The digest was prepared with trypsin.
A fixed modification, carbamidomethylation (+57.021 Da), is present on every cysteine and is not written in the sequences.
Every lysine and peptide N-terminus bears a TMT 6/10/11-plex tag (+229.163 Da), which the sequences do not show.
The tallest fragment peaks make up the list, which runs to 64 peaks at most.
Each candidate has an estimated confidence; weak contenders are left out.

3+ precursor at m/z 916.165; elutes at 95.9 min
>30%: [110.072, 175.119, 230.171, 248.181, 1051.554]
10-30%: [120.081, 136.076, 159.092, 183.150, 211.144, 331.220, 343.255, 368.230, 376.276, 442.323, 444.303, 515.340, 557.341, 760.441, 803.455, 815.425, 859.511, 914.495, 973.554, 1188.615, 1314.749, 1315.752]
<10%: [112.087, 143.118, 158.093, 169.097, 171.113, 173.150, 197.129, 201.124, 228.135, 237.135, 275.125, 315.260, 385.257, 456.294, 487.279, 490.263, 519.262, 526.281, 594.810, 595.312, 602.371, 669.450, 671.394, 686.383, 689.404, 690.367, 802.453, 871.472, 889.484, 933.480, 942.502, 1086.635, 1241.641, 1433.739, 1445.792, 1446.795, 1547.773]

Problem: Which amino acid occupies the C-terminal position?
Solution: That is arginine (R).

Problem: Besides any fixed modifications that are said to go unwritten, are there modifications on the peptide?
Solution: No modification to report.

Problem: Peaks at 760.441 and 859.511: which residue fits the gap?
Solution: The step is 99.070; valine (V) has residue mass 99.068 and matches it.

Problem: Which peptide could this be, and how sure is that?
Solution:
#1 TLASSAVGGILDMIHHVEETAPLR - very high

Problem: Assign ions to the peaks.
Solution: 175.119 -> y1 | 385.257 -> y3 | 456.294 -> y4 | 557.341 -> y5 | 686.383 -> y6 | 815.425 -> y7 | 914.495 -> y8 | 1051.554 -> y9 | 526.281 -> y9^2+ | 1188.615 -> y10 | 594.810 -> y10^2+ | 1547.773 -> y13 | 331.220 -> b1 | 444.303 -> b2 | 515.340 -> b3 | 602.371 -> b4 | 689.404 -> b5 | 760.441 -> b6 | 859.511 -> b7 | 973.554 -> b9 | 1086.635 -> b10 | 1314.749 -> b12 | 1445.792 -> b13 | 158.093 -> y1-NH3 | 368.230 -> y3-NH3 | 671.394 -> b5-H2O | 143.118 -> int. AV-CO | 169.097 -> int. AP | 171.113 -> int. AV | 183.150 -> int. PL-CO | 211.144 -> int. PL | 228.135 -> int. AVG | 237.135 -> int. HV | 275.125 -> int. HH | 487.279 -> int. IHHV | 110.072 -> H immonium | 112.087 -> R-NH3 immonium | 230.171 -> cleaved tag | 595.312 -> y10^2+ M+1 | 1315.752 -> b12 M+1 | 1446.795 -> b13 M+1